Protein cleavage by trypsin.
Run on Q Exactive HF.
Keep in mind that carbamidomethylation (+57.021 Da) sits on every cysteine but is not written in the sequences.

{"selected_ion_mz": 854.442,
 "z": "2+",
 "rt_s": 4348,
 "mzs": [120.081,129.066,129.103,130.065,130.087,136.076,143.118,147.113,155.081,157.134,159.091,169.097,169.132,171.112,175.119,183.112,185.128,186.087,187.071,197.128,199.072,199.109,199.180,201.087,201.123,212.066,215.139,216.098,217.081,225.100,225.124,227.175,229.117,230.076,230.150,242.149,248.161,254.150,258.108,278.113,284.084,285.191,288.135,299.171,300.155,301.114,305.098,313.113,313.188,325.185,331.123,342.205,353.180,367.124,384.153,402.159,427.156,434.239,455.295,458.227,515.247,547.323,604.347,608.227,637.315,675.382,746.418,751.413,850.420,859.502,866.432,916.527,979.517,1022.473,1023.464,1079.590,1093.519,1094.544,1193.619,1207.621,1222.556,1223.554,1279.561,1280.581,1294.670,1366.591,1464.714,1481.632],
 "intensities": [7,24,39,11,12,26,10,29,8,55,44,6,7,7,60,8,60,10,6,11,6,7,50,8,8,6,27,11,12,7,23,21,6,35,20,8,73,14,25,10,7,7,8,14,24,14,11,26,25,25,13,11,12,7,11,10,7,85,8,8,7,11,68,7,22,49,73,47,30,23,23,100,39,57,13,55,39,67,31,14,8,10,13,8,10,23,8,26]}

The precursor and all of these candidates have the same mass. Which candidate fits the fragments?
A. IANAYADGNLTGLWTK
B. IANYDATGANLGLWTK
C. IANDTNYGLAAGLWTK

C, which is IANDTNYGLAAGLWTK. Series b and y, matched ions: 7 for A, 7 for B and 15 for C.

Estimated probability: 0.99
What each peak is: AG internal = 129.066, y1-H2O = 129.103, y1-NH3 = 130.087, Imm-Y = 136.076, GL-CO internal = 143.118, y1 = 147.113, a2 = 157.134, Imm-W = 159.091, GL internal = 171.112, b2 = 185.128, AN internal = 186.087, DT-H2O internal = 199.072, TN internal = 216.098, DT internal = 217.081, ND internal = 230.076, y2-H2O = 230.150, GLA internal = 242.149, y2 = 248.161, NY internal = 278.113, WT internal = 288.135, b3 = 299.171, AND internal = 301.114, NDT-H2O internal = 313.113, GLAA internal = 313.188, NDT internal = 331.123, ANDT internal = 402.159, y3 = 434.239, b5 = 515.247, y4 = 547.323, y5 = 604.347, y6 = 675.382, y7 = 746.418, y8 = 859.502, y9 = 916.527, y10 = 1079.590, y11 = 1193.619, y12 = 1294.670